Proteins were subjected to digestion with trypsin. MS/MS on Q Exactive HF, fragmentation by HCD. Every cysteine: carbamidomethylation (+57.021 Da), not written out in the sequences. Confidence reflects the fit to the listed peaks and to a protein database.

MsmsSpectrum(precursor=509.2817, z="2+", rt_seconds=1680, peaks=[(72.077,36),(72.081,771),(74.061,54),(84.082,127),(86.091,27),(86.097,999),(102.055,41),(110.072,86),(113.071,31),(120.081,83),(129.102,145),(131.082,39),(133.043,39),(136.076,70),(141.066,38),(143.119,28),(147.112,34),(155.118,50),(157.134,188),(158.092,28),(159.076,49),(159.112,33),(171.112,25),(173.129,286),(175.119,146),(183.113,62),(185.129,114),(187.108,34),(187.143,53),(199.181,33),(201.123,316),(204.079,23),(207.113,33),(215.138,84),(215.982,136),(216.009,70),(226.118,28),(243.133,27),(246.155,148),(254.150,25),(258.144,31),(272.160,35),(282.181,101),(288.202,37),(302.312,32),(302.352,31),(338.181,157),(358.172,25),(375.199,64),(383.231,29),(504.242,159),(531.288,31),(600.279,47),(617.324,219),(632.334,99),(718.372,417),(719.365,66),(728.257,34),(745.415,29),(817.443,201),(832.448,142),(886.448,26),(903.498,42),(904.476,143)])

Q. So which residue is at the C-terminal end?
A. Arginine, written R.

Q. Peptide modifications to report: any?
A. No, there is none to report.

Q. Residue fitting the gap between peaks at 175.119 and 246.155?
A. Difference 71.036, in line with alanine (A) (residue mass 71.037).

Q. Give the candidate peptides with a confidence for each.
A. LSVTLEEAR - near certain

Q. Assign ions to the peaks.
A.
- 72.081: V immonium
- 74.061: T immonium
- 86.097: L/I immonium
- 102.055: E immonium
- 158.092: y1-NH3
- 159.112: SV-CO internal
- 173.129: a2
- 175.119: y1
- 183.113: b2-H2O
- 187.108: SV internal
- 187.143: TL-CO internal
- 201.123: b2
- 215.138: TL internal
- 243.133: LE internal
- 246.155: y2
- 282.181: b3-H2O
- 358.172: y3-NH3
- 375.199: y3
- 383.231: b4-H2O
- 504.242: y4
- 617.324: y5
- 718.372: y6
- 817.443: y7
- 904.476: y8

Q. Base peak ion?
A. The peak at m/z 86.097 belongs to L/I immonium, i.e. the immonium ion of leucine or isoleucine.

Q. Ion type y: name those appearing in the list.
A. y1, y2, y3, y4, y5, y6, y7 and y8.